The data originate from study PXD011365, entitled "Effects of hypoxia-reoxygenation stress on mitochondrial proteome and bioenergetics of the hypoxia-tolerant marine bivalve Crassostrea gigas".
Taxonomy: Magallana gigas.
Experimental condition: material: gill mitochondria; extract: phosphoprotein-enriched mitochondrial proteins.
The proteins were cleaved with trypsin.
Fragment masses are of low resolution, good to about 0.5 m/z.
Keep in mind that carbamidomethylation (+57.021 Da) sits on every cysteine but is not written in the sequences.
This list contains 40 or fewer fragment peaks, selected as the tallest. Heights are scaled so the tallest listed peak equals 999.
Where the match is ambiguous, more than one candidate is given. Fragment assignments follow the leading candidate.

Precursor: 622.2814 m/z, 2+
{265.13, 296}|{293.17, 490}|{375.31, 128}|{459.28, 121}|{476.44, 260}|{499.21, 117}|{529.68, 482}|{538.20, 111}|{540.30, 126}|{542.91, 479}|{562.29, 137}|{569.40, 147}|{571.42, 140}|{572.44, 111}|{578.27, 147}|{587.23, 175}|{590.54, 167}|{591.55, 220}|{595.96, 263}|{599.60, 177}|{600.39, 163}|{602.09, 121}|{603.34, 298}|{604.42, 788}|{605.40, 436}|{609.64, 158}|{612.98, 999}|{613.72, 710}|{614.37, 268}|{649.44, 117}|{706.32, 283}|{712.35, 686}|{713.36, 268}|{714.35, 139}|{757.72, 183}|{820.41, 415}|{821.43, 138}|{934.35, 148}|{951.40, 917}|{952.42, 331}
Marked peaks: y5 at 562.29, y6 at 649.44, y7 at 706.32, y8 at 820.41, y9 at 951.40, y9^2 at 476.44, b2 at 293.17, b4 at 538.20, y9-NH3 at 934.35, b5-NH3 at 578.27, a2 at 265.13, prec-H2O^2 at 612.98, y8 iso1 at 821.43, y9 iso1 at 952.42
Best hit: YEMNGSSNLTK
Posterior probability: 0.90
PTMs: none; Precursor mass error: -5.5 ppm; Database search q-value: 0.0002; Neutral mass: 1242.548 Da; Residues whose order the peaks leave open: Y1-E2, S7-K11